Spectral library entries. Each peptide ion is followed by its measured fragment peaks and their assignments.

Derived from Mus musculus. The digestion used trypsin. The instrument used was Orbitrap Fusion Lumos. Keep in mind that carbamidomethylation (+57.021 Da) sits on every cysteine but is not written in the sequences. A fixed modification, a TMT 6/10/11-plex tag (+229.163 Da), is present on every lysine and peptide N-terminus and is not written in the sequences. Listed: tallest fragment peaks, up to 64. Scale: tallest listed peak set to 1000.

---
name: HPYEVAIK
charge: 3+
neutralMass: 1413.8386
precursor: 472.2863
peak_mz: [102.05, 110.07, 136.08, 143.12, 157.13, 170.12, 175.12, 175.16, 183.11, 188.16, 201.12, 229.17, 229.19, 230.17, 232.64, 233.13, 248.18, 261.12, 265.12, 293.11, 299.68, 315.26, 329.19, 331.22, 331.25, 333.23, 338.07, 339.23, 343.25, 350.19, 356.09, 359.21, 359.25, 362.17, 366.23, 367.23, 375.27, 376.28, 382.17, 386.26, 388.24, 390.17, 403.27, 405.23, 416.23, 425.28, 436.29, 444.30, 464.28, 488.36, 489.23, 489.36, 556.32, 559.39, 560.40, 599.35, 627.34, 659.46, 728.39, 756.39, 770.50, 788.51, 827.46, 855.46]
I: [19, 16, 73, 19, 40, 22, 35, 122, 17, 36, 28, 14, 13, 579, 37, 244, 31, 95, 14, 20, 25, 47, 11, 12, 17, 11, 14, 204, 86, 15, 17, 69, 17, 21, 26, 1000, 23, 626, 12, 13, 11, 111, 10, 11, 23, 56, 15, 86, 55, 12, 14, 376, 19, 11, 458, 829, 198, 111, 114, 495, 29, 47, 26, 46]
ann: ["E immonium", "H immonium", "Y immonium", null, null, null, null, null, null, null, null, null, null, "cleaved tag", "b2^2+", "internal PY-28", null, "internal PY", "internal YE-28", "internal YE", null, null, null, null, null, null, null, "a1", null, null, null, null, "y1-17", null, null, "b1", null, "y1", null, null, null, "internal PYE", null, null, null, null, "a2", null, "b2", null, "internal PYEV", "y2", null, null, "y3", "a3", "b3", "y4", "a4", "b4", "y5-18", "y5", "a5", "b5"]
Match confidence: very high, 99%

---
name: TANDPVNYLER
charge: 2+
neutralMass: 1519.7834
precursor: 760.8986
peak_mz: [110.07, 111.09, 133.05, 136.08, 148.01, 148.03, 153.44, 158.09, 169.13, 175.12, 175.16, 176.03, 188.16, 188.80, 226.53, 230.17, 247.13, 250.12, 285.60, 287.19, 303.22, 305.73, 311.17, 330.94, 331.22, 364.69, 367.73, 376.27, 402.25, 417.24, 446.24, 474.23, 489.28, 516.30, 523.02, 559.34, 622.11, 631.32, 728.90, 752.38, 799.45, 827.45, 873.45, 890.47, 941.49, 995.63, 1054.01, 1190.57, 1291.63, 1363.67, 1396.88]
I: [24, 17, 20, 59, 64, 84, 25, 27, 53, 211, 75, 28, 59, 26, 27, 305, 30, 33, 31, 44, 51, 30, 57, 28, 100, 58, 33, 55, 48, 40, 34, 66, 29, 72, 30, 76, 34, 647, 78, 57, 46, 75, 47, 1000, 166, 32, 32, 48, 61, 133, 36]
ann: [null, null, null, "Y immonium", null, null, null, "y1-17", null, "y1", null, null, null, null, null, "cleaved tag", null, null, null, null, "a1", null, "internal PVN", null, "b1", null, null, null, "b2", "y3", null, "internal PVNY", null, "b3", null, null, null, "b4", null, "prec-17^2+", "a6", "b6", "y7-17", "y7", "b7", null, null, "y10", null, null, null]
Match confidence: very high, 99%